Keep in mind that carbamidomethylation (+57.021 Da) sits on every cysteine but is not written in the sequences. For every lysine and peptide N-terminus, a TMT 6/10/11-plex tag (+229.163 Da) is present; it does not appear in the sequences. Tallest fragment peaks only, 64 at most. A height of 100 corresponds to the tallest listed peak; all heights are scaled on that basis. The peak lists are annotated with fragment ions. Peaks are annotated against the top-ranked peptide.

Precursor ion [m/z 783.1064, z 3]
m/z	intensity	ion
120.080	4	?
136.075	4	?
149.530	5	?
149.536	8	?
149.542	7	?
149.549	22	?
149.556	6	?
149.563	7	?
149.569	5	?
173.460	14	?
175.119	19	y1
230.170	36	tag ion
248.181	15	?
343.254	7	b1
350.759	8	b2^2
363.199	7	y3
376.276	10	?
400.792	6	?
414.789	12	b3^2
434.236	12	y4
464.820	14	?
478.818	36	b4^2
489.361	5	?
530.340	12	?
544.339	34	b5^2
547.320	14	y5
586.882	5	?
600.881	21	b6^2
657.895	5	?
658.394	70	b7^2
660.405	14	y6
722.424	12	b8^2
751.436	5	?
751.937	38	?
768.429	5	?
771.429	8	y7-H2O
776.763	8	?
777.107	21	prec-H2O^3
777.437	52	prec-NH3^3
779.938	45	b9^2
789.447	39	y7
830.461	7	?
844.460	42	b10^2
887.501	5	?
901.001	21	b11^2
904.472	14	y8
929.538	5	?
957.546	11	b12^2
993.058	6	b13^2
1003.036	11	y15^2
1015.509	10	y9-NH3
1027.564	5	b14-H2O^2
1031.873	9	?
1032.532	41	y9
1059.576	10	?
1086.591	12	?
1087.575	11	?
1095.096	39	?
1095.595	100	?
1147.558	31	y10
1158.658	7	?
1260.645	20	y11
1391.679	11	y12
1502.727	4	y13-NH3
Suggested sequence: LKQQMLDQDELLASTR
Conf.: 0.99
Error: -0.4 ppm
Matched intensity: 63%
Backbone bonds with an ion: 14 of 15
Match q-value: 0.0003
Protein: Kinesin heavy chain isoform 5C (KIF5C, O60282)
Measured neutral mass: 2346.297 Da
Order not fixed by the main ion series: S14-T15

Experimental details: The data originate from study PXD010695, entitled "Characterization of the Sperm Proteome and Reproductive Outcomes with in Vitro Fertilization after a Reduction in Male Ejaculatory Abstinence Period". Origin (species): Homo sapiens. The sample was digested using trypsin. Which instrument and fragmentation? Orbitrap Fusion and HCD.